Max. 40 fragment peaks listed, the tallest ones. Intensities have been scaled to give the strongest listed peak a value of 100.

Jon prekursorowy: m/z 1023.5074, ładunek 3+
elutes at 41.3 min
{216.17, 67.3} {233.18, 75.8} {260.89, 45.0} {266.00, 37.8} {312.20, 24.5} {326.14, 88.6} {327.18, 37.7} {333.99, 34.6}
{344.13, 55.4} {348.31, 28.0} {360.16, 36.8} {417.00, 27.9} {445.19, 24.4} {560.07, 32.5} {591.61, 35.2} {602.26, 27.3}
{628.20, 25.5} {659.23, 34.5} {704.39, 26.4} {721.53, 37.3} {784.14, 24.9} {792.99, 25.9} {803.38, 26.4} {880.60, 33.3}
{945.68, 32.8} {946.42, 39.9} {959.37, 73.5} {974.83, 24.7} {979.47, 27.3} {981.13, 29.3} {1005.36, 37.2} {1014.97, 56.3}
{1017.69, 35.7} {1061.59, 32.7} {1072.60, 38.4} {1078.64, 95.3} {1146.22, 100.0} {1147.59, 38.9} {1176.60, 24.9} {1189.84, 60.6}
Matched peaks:
ion	m/z
y_5	602.26
y_6 +G	659.23
y_10	1078.64
y_21++	1146.22
y_22++ +S	1189.84
b_2 +NT	216.17
b_3 +Q	344.13
b_27+++	974.83
b_3-H2O	326.14
Putative peptide: NTQPYSSPC[Carbamidomethyl]AGSIFRNPLPNHAGNLVEK (good)
PTMs: carbamidomethylation on C9
Formula: C133H206N40O42S
Monoisotopic mass: 3067.4934 Da
Precursor error: +2.3 ppm
Share of listed intensity explained: 33%
Cleavages seen: 8 of 27
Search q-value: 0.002
From protein: UDP-N-acetylenolpyruvoylglucosamine reductase (murB, P18579)
Organism: Bacillus subtilis
Precursor neutral mass: 3067.500 Da
Residues the ladder does not order: N1-T2, P4-S6, P8-L18, P19-A22, N24-E27

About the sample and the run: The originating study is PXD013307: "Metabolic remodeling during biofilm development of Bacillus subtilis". The sample originates from Bacillus subtilis subsp. subtilis NCIB 3610 = ATCC 6051 = DSM 10. enzyme=trypsin. Fragment ions were generated by HCD. Fragments were measured at unit resolution, so match them within 0.5 m/z.